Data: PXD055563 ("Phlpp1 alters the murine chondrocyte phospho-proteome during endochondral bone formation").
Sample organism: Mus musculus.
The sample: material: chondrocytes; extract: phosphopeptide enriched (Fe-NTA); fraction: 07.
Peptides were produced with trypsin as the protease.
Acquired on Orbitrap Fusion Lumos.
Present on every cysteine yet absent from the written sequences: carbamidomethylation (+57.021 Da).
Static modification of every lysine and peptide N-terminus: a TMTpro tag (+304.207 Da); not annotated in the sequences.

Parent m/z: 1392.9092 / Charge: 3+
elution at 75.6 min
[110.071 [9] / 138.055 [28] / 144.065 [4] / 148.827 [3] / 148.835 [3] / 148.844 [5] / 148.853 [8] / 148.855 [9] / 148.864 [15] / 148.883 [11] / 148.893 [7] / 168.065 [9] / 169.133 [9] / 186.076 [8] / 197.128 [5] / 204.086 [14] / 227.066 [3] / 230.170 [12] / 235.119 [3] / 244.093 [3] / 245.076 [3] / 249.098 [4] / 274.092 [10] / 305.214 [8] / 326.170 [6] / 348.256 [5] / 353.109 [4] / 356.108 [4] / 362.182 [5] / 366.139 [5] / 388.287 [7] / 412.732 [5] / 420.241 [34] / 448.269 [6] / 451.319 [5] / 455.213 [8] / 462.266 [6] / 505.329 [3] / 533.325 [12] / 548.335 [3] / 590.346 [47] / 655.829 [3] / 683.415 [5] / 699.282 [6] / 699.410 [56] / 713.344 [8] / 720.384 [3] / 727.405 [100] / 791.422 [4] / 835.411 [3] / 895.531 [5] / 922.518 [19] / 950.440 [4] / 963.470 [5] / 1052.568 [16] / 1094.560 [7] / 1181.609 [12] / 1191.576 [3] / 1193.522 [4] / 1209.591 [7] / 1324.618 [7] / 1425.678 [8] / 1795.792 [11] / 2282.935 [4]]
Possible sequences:
1. DLGHPVEEEDES(+79.97)GDQEDDDDEIDDGDKDQDI [high]
Mods: phosphorylation on S12
Monoisotopic mass: 4175.7109 Da
Mass error: -1.2 ppm
Protein: General vesicular transport factor p115 (Uso1, Q9Z1Z0)
Protein's organism: Mus musculus
Measured neutral mass: 4175.706 Da
Assignments:
110.071	immonium H
169.133	internal PV-CO
197.128	internal PV
227.066	internal ED-H2O
235.119	internal HP
244.093	internal DQ
245.076	internal ED
305.214	intact tag
326.170	internal PVE
412.732	b5^2
420.241	b1
455.213	internal PVEE
462.266	b6^2
505.329	a2
533.325	b2
548.335	internal DK
590.346	b3
655.829	b9^2
699.282	internal PVEEED
699.410	a4
713.344	b10^2
720.384	internal DGDK
727.405	b4
791.422	internal DKDQ
922.518	y5
1052.568	b7
1094.560	y7
1181.609	b8
1191.576	y8-H2O
1209.591	y8
1324.618	y9
1425.678	b10
1795.792	b14-H3PO4
2282.935	b18-H3PO4